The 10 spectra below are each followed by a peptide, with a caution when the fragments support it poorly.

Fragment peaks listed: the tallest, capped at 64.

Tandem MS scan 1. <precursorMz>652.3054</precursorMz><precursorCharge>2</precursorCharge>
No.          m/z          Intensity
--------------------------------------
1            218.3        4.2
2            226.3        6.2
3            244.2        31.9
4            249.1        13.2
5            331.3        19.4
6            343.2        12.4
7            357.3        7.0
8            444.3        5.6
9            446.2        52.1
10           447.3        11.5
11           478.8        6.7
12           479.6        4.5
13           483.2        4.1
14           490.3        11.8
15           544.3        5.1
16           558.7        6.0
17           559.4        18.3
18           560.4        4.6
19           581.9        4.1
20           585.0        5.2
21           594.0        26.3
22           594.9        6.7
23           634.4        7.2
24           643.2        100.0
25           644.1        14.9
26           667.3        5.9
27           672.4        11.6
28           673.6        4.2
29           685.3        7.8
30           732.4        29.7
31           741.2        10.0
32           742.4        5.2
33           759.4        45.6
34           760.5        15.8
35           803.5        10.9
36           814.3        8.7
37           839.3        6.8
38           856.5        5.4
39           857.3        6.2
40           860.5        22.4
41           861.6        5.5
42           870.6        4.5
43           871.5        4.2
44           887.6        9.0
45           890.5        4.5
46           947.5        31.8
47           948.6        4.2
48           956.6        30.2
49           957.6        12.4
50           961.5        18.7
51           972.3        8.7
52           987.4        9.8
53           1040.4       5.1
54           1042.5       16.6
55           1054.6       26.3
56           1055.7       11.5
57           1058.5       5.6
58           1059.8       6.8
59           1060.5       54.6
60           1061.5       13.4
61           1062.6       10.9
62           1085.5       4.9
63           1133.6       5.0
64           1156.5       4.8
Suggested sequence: YTVT(ph)AEDIRR
Est. probability: 20%
Also possible: YT(ph)VTAEDIRR [15%]
The peaks do not settle the modification site.
Observed mass: 1302.596 Da
Peak annotations (best match):
331.3 y2+
444.3 y3+
559.4 y4+
759.4 y6+
860.5 b7+
1042.5 y9-H3PO4+
643.2 parent-H2O++
560.4 y4+ iso1
760.5 y6+ iso1
861.6 b7+ iso1

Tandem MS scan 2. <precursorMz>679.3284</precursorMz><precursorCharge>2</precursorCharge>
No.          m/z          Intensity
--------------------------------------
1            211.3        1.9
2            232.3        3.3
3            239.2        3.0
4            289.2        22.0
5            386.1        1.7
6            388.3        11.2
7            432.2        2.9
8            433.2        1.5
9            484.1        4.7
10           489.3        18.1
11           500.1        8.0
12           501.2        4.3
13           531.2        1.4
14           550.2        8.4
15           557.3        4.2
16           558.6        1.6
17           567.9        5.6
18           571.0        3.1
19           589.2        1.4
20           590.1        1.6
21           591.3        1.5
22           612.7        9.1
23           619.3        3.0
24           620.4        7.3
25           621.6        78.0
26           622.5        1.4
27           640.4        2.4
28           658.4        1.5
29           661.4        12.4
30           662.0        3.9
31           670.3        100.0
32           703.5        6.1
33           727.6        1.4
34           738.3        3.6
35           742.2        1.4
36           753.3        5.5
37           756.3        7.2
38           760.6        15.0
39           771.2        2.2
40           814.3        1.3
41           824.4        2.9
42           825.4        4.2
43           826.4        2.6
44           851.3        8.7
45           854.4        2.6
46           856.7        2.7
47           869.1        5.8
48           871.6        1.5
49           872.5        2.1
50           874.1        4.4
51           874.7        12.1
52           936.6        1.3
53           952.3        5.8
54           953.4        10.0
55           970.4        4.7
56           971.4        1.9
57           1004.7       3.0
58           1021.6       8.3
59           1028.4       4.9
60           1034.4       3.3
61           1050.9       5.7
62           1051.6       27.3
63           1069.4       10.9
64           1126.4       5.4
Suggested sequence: LPPPPSVVDS(ph)NR
Est. probability: 55%
Also possible: LPPPPS(ph)VVDSNR [5%]
The peaks do not settle the modification site.
Observed mass: 1356.642 Da
Peak annotations (best match):
289.2 y2+
953.4 y8+
1069.4 b10+
388.3 b4-NH3+
1051.6 b10-H2O+

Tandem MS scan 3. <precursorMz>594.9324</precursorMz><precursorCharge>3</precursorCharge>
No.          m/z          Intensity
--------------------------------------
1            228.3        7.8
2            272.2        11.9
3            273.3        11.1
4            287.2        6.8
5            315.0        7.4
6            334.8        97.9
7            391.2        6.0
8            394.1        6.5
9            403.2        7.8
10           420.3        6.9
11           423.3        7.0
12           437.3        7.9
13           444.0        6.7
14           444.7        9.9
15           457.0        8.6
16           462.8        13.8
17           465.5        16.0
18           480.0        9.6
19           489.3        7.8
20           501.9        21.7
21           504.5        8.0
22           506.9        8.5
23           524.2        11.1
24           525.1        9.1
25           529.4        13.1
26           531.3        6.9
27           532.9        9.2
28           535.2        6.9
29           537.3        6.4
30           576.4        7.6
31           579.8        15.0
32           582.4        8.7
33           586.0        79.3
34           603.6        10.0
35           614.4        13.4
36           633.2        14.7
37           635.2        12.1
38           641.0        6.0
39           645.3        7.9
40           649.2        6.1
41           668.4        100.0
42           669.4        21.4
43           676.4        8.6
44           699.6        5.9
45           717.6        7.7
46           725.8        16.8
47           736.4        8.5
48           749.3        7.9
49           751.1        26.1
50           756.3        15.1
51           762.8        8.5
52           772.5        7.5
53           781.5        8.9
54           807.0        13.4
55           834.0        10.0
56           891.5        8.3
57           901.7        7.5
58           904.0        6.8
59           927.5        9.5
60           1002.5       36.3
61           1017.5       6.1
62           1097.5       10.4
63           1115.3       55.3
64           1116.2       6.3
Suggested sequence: M(ox)SQSGS(ph)LSGALPGGANPR
Est. probability: 40%
Also possible: M(ox)SQS(ph)GSLSGALPGGANPR [25%]; M(ox)S(ph)QSGSLSGALPGGANPR [15%]; M(ox)SQSGSLS(ph)GALPGGANPR [5%]
The peaks do not settle the modification site.
Observed mass: 1781.775 Da
Peak annotations (best match):
272.2 y2+
668.4 y7+
334.8 y7++
781.5 y8+
1002.5 b10+
501.9 b10++
1115.3 b11+
635.2 b13++
699.6 b15++
489.3 b5-H2O+
576.4 b6-H3PO4+
1017.5 b11-H3PO4+
1097.5 b11-H2O+
756.3 b16++ or b17-H3PO4++
669.4 y7+ iso1
1116.2 b11+ iso1

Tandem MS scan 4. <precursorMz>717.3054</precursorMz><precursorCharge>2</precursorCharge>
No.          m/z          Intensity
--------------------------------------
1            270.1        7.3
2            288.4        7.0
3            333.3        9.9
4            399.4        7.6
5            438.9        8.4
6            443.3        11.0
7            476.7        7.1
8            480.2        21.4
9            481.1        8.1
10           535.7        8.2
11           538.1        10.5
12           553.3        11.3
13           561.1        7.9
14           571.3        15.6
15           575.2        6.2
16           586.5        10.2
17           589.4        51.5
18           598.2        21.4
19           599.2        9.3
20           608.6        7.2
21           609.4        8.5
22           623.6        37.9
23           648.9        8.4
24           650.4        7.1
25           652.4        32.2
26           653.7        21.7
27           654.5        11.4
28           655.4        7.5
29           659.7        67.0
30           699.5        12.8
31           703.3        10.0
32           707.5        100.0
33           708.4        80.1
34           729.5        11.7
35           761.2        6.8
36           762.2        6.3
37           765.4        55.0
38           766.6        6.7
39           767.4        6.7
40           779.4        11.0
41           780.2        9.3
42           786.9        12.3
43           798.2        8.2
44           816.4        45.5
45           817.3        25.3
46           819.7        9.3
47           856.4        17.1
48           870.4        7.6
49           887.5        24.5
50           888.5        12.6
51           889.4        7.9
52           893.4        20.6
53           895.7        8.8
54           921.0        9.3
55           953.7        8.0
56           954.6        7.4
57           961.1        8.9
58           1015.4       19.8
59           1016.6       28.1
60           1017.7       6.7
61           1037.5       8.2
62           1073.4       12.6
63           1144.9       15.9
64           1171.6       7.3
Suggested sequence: SAAS(ph)GSGAVGEFSAR
Est. probability: 50%
Also possible: S(ph)AASGSGAVGEFSAR [25%]; SAASGS(ph)GAVGEFSAR [10%]
The peaks do not settle the modification site.
Observed mass: 1432.596 Da
Peak annotations (best match):
333.3 y3+
480.2 y4+
609.4 y5+
765.4 y7+
893.4 y9+
1037.5 y11+
598.2 b7+
589.4 y13-H3PO4++
443.3 b6-H3PO4+
571.3 b8-H3PO4+
856.4 b11-H3PO4+
481.1 y4+ iso1
599.2 b7+ iso1
766.6 y7+ iso1

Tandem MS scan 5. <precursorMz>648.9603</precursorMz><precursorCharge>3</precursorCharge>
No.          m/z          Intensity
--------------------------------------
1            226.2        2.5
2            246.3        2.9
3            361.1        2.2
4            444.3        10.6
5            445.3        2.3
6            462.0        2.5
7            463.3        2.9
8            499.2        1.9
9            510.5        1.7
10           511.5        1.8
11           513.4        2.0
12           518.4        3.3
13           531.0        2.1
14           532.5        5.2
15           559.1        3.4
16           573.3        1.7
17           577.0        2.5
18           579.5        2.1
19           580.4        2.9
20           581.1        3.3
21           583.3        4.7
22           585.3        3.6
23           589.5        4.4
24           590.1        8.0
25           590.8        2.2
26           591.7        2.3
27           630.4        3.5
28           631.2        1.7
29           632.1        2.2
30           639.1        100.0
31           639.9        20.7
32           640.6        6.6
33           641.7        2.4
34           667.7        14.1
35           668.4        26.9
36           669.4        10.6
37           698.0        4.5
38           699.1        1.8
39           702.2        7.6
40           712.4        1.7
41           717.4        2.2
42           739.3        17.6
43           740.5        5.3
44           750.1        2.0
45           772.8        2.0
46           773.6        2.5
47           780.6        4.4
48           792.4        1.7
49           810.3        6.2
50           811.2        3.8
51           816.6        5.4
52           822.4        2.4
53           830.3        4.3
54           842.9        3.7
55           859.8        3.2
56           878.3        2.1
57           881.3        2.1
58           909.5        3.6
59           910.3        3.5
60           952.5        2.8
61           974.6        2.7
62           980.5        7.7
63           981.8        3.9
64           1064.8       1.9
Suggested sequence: not identified
Observed mass: 1943.859 Da

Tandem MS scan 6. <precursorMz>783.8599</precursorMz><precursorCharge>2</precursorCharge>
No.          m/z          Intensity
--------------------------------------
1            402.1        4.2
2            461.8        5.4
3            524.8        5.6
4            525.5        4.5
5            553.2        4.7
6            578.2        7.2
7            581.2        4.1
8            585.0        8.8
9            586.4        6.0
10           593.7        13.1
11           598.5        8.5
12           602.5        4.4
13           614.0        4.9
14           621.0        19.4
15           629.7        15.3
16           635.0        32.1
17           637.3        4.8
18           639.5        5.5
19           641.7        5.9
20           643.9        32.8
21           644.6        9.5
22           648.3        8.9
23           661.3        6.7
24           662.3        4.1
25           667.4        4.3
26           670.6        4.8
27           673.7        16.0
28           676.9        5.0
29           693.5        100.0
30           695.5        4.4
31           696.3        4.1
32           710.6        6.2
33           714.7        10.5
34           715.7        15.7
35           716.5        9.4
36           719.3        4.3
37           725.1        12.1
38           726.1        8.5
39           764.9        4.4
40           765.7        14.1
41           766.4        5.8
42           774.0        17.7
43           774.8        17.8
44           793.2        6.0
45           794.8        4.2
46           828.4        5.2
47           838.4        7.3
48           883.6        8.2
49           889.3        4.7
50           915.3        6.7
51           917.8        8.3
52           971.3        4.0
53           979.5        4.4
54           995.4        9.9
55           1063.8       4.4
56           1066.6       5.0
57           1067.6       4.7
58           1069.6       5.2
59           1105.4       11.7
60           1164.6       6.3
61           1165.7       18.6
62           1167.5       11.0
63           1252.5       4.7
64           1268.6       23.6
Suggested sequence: LC(cam)RC(cam)ALASHRS(ph)R
Est. probability: 40%
Also possible: LC(cam)RC(cam)ALAS(ph)HRSR [25%]
The peaks do not settle the modification site.
Observed mass: 1565.705 Da
Peak annotations (best match):
635.0 y4+
793.2 y6+
774.0 b6+
889.3 y7-NH3+
915.3 b8-NH3+
402.1 a3+
774.8 parent-H2O++

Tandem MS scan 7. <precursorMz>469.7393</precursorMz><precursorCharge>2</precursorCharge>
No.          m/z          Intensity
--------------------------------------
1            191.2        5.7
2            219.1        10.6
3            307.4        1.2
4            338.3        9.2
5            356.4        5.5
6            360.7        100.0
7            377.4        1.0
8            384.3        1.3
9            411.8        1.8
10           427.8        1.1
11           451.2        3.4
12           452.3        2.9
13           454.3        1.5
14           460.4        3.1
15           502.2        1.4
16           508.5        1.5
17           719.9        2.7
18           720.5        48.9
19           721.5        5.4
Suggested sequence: AFPDAYVR
Est. probability: 65%
Observed mass: 937.464 Da
Peak annotations:
720.5 y6+
360.7 y6++
219.1 b2+
502.2 b5+
191.2 a2+
721.5 y6+ iso1

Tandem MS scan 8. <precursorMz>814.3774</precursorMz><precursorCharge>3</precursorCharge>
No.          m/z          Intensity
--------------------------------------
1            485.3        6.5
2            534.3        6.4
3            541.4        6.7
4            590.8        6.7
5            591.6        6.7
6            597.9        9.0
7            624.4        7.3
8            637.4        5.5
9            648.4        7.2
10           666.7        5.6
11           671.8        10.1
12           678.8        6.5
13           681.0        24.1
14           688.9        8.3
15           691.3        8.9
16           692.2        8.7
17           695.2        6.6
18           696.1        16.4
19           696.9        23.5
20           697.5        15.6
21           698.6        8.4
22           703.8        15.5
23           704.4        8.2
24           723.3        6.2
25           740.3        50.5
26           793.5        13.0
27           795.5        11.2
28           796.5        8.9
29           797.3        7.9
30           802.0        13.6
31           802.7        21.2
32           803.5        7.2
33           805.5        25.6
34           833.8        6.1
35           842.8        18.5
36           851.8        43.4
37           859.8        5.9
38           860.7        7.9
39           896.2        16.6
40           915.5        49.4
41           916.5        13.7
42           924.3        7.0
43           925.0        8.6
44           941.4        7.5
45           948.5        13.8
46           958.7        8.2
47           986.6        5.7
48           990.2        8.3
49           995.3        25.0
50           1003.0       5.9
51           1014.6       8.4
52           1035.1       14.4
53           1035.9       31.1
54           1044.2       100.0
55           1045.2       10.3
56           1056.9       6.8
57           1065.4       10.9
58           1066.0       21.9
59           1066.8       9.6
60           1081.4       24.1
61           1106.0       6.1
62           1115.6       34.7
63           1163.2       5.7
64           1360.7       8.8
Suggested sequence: unknown
Observed mass: 2440.110 Da

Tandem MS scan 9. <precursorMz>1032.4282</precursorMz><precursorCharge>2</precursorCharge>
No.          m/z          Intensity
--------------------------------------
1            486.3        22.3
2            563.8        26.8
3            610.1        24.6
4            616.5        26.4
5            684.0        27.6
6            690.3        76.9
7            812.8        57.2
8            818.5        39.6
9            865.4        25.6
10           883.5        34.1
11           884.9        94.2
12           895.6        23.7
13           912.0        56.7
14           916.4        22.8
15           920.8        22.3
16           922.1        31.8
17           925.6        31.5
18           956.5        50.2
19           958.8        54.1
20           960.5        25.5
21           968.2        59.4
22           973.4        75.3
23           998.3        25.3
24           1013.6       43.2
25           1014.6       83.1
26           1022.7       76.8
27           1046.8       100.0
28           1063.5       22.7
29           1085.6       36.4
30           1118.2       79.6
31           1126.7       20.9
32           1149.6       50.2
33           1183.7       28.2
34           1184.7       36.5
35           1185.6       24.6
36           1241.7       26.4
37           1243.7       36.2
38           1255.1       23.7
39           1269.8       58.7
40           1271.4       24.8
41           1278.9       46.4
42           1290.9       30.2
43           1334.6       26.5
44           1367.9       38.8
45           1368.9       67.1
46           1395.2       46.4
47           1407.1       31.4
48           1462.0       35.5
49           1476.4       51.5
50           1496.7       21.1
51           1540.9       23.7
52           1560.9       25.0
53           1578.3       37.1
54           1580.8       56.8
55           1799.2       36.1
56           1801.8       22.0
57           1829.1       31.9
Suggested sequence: unidentified
Observed mass: 2062.842 Da

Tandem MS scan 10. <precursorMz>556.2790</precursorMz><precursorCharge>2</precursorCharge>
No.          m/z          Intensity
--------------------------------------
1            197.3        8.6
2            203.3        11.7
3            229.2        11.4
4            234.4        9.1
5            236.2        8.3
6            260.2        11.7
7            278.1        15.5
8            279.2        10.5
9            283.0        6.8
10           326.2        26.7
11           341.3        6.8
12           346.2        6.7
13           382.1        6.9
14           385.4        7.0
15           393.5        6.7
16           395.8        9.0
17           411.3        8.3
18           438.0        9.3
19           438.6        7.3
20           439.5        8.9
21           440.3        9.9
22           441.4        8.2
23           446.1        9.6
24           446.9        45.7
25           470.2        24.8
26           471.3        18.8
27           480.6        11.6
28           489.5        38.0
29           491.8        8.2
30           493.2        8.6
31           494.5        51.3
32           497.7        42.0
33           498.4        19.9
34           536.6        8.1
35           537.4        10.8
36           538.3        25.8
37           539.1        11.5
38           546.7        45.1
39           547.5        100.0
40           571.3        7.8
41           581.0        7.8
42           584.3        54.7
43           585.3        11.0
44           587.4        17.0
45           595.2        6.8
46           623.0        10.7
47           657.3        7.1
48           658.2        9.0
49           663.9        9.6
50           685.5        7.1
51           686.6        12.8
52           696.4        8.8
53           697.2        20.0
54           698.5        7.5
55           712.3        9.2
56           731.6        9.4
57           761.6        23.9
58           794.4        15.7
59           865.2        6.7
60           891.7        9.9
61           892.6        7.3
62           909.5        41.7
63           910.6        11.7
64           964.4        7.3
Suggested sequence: no reliable match
Observed mass: 1110.543 Da

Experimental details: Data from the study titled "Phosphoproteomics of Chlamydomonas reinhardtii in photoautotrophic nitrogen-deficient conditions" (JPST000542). Proteolytic enzyme: trypsin. The measurements were made on LTQ Orbitrap. Fragment tolerance: 0.5 m/z.